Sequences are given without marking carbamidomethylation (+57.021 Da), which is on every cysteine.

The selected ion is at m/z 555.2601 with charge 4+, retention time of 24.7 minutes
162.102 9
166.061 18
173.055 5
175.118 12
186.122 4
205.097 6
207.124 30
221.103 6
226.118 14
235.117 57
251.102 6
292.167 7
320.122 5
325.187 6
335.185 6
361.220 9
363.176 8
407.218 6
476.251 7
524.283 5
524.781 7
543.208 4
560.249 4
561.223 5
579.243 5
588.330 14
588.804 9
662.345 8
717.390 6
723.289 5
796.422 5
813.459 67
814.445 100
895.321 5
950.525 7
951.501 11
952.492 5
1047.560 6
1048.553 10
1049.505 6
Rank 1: GDYKDNSDFGAPHPQVQ(+0.98)SVR
Certainty: 50%
Close rivals: GDYKDNSDFGAPHPQ(+0.98)VQSVR (45%)
The doubt is over which residue is modified.
Taxon: Mus musculus
Fragment assignments (best match):
173.055,b2
175.118,y1
226.118,int(GAP)
320.122,int(DFG)
325.187,int(PQV)
361.220,y3
363.176,int(HPQ)
476.251,y8^2
524.781,y9^2
561.223,b5-H2O
579.243,b5
588.804,y11^2
662.345,y12^2
717.390,y6
796.422,y7-H2O
814.445,y7
951.501,y8
1048.553,y9

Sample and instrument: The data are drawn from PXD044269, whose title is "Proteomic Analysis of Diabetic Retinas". Sampled organism(s): Mus musculus. Sample conditions: strain: C57BL/6J; material: retina; extract: global proteome (no glycan enrichment). Enzyme: trypsin. Measurements were performed with LTQ Orbitrap Velos as the instrument.